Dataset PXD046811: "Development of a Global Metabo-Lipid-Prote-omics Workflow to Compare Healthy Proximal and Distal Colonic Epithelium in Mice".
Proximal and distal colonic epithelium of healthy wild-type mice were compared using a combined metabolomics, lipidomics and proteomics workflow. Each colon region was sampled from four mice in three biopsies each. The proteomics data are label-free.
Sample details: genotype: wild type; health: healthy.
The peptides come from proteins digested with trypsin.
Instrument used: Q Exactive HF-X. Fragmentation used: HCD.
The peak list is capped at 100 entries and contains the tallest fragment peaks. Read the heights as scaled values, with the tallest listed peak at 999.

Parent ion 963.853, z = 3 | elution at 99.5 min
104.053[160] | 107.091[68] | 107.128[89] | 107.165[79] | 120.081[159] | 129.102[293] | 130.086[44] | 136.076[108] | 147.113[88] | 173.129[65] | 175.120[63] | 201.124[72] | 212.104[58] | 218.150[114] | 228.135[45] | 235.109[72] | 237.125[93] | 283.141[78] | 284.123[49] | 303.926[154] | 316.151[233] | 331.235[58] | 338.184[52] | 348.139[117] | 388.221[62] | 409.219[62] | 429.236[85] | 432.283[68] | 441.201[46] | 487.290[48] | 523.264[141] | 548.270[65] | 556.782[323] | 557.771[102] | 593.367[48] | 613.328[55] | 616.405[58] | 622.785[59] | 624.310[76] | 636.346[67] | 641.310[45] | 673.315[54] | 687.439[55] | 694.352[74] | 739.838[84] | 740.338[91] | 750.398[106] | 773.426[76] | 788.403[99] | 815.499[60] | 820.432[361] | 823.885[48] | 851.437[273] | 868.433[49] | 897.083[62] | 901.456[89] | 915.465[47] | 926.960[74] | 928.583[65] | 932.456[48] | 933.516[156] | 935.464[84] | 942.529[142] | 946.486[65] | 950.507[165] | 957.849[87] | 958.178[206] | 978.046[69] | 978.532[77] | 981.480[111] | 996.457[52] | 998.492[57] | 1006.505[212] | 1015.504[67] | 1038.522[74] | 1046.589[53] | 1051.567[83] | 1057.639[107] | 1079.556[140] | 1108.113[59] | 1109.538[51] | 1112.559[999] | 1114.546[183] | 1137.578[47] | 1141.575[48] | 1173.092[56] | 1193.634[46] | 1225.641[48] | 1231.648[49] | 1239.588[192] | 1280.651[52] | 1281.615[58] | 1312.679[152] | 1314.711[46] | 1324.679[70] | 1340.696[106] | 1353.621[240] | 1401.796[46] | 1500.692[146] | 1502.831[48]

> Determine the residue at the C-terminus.
Lysine, K.

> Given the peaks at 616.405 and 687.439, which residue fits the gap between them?
The step is 71.034; alanine (A) has residue mass 71.037 and matches it.

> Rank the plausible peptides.
KLGESC[+57.0215]IFAPANVTSEKEIQAALTLAK (very high, 99%)

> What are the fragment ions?
- immonium F, 120.081
- y1-H2O, 129.102
- y1-NH3, 130.086
- y1, 147.113
- y2-NH3, 201.124
- y2, 218.150
- internal PAN, 283.141
- y3, 331.235
- y4, 432.283
- y11 2+, 593.367
- y6, 616.405
- y7, 687.439
- b13 2+, 694.352
- b7, 788.403
- y8, 815.499
- y9, 928.583
- y18-H2O 2+, 933.516
- b8, 935.464
- y18 2+, 942.529
- precursor-H2O 3+, 957.849
- precursor-NH3 3+, 958.178
- y19 2+, 978.046
- b18 2+, 981.480
- b9, 1006.505
- y20 2+, 1051.567
- y10, 1057.639
- y21 2+, 1108.113
- b21 2+, 1137.578
- b22 2+, 1173.092
- y23 2+, 1231.648
- y25 2+, 1324.679
- y13, 1401.796
- y14, 1502.831

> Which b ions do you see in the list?
b7, b8, b9, b13, b18, b21 and b22.

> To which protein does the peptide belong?
3-hydroxyacyl-CoA dehydrogenase type-2 (Hsd17b10, O08756), residues 53 to 79.

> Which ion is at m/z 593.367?
The signal at m/z 593.367 corresponds to y11 2+, namely the last 11 residues (KEIQAALTLAK), charge 2+.